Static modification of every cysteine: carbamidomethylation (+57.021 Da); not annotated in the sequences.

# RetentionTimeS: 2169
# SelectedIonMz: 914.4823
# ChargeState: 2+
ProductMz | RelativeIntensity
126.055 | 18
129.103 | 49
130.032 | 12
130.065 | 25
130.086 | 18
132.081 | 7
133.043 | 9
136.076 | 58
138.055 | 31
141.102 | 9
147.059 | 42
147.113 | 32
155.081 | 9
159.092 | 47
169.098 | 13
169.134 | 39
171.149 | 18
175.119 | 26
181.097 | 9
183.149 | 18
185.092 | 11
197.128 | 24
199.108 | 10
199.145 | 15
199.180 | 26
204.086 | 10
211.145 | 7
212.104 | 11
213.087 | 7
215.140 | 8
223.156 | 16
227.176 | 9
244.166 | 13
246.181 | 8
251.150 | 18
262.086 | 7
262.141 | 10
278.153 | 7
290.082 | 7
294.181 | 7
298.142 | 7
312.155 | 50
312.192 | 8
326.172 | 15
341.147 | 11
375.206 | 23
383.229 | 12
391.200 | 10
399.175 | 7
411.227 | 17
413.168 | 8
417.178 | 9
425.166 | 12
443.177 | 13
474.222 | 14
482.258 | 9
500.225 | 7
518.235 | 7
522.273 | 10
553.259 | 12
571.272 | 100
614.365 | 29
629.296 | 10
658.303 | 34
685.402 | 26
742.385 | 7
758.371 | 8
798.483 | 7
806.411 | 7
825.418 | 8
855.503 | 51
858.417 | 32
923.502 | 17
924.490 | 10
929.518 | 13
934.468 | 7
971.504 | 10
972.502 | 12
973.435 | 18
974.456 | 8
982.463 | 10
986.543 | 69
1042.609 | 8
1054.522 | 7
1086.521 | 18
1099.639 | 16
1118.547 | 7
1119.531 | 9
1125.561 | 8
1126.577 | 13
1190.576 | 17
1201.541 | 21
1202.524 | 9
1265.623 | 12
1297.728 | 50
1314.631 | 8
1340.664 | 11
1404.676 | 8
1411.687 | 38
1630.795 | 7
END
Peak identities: y(1) 175.119, y(6) 614.365, y(7) 685.402, y(8) 798.483, y(9) 855.503, y(10) 986.543, y(11) 1099.639, y(13) 1297.728, b(2) 199.145, b(9) 973.435, y(16)-H2O^2 806.411, b(11)-H2O 1125.561, a(2) 171.149, imm. C(cam) 133.043
Match: VVGCDPTIMGIAPASAIR 90%
Modified residues: only the fixed ones
Elemental formula: C78H134N22O24S2
Error: +6.4 ppm
Protein's organism: Trichuris suis

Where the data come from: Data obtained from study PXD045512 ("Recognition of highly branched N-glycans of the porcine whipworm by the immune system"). The biological material was derived from Trichuris suis. Cleavage enzyme: trypsin. Data acquired on Q Exactive.